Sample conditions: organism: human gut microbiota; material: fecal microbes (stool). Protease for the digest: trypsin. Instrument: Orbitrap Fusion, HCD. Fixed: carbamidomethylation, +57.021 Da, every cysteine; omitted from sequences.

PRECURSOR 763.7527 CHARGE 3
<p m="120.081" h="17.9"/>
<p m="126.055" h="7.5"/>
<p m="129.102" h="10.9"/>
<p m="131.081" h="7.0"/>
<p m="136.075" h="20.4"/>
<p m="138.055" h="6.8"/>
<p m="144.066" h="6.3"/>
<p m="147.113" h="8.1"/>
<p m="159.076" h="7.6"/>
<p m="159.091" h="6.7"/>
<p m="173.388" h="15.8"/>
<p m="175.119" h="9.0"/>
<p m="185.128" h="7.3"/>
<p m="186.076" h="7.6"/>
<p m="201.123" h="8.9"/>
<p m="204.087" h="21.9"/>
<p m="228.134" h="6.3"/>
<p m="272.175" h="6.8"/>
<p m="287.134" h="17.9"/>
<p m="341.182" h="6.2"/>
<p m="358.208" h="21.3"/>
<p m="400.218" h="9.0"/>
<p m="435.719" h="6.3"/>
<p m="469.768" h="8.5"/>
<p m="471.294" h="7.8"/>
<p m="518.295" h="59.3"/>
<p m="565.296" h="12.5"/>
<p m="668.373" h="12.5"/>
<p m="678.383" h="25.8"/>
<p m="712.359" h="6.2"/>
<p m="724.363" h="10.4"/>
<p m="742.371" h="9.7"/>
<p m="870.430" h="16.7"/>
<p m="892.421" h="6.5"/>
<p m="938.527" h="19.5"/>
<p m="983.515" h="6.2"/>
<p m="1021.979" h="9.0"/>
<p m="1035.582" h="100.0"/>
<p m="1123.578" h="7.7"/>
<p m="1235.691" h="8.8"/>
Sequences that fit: not identified